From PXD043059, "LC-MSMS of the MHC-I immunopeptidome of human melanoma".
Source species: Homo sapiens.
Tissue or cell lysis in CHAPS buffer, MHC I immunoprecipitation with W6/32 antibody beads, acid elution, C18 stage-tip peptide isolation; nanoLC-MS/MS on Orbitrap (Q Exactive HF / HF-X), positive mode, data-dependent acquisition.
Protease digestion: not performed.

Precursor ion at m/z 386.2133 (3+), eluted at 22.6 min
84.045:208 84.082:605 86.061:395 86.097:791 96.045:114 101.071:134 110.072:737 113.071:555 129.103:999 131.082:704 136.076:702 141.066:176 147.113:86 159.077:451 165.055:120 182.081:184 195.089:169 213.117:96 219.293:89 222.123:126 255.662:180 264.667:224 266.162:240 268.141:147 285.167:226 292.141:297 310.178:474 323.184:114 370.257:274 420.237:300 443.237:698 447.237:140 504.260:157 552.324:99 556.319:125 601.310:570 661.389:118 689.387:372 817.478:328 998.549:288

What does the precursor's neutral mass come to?
1155.618 Da = 3 × (m/z − 1.00728).

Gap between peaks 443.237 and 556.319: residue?
With a residue mass of 113.084, leucine or isoleucine (L/I) matches the gap of 113.082.

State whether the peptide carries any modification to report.
No, none.

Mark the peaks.
y1 +Y: 182.081
y2 +K: 310.178
y3 +H: 447.237
y4 +G: 504.260
y5 +P: 601.310
y8 +QRL: 998.549
b2 +GT: 159.077
b4 +QR: 443.237
b4++: 222.123
b5 +L: 556.319
b2-H2O: 141.066
b4-H2O++: 213.117
a2: 131.082
internal-GH: 195.089
internal-HK: 266.162
internal-QR: 285.167
internal-PGH: 292.141
internal-GHK: 323.184
internal-PGHK: 420.237
Imm-Q-NH3: 84.045
Imm-K-NH3: 84.082
Imm-L/I: 86.097
Imm-Q: 101.071
Imm-H: 110.072
Imm-Y: 136.076

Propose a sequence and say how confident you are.
GTQRLPGHKY
Conf.: near certain